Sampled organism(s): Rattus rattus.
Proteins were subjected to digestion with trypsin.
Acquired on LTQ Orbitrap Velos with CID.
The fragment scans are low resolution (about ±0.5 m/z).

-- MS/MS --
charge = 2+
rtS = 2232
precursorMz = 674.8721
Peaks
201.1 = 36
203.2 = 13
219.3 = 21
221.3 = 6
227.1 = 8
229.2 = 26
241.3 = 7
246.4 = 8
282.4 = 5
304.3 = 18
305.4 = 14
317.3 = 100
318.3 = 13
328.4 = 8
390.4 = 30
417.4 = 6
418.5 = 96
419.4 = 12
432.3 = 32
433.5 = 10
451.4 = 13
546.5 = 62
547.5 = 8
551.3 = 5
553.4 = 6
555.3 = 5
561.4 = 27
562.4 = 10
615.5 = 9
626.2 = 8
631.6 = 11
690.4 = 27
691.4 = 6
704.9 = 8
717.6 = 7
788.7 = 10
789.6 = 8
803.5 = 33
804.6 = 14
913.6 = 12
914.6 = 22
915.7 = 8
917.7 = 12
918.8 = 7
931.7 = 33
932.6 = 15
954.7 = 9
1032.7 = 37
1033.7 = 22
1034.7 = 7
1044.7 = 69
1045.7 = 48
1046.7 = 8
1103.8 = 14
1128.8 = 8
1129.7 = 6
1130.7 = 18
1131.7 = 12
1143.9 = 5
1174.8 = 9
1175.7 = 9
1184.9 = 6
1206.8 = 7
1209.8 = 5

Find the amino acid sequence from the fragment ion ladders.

Neutral mass 1347.730 Da (precursor m/z 674.8721, 2+).

y ions read from the C-terminal end; the starting point is water plus a proton (19.018):
y2 246.4: +227.4 = a gap that could be A + R, or L/I + N, or Q + V
y3 317.3: +70.9 = A
y4 432.3: +115.0 = D
y5 561.4: +129.1 = E
y6 690.4: +129.0 = E
y7 803.5: +113.1 = L/I
y8 931.7: +128.2 = Q
Final y -> MH+: 417.0 = L/I with the terminal +304.21

b series, read from the N-terminus, beginning at a proton (1.007):
b1 418.5: +417.5 = L/I with the terminal +304.21
b2 546.5: +128.0 = Q
b4 788.7: +242.2 = a gap that could be E + L/I, or N + Q
b5 917.7: +129.0 = E
b6 1032.7: +115.0 = D
b7 1103.8: +71.1 = A
b8 1174.8: +71.0 = A
Mass difference, last b ion to MH+ minus H2O: 155.9 = R

The matching peptide is [iTRAQ8plex]-LQIEEDAAR; 1347.730 Da is its calculated mass. Telling L from I takes more than these masses.

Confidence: confident, 99%
Fragment assignments:
229.2: y(2)-NH3
246.4: y(2)
317.3: y(3)
390.4: a(1)
418.5: b(1)
419.4: b(1) iso1
432.3: y(4)
433.5: y(4) iso1
546.5: b(2)
547.5: b(2) iso1
561.4: y(5)
562.4: y(5) iso1
631.6: a(3)
690.4: y(6)
691.4: y(6) iso1
788.7: b(4)
803.5: y(7)
804.6: y(7) iso1
913.6: y(8)-H2O
917.7: b(5)
918.8: b(5) iso1
931.7: y(8)
932.6: y(8) iso1
1032.7: b(6)
1033.7: b(6) iso1
1103.8: b(7)
1174.8: b(8)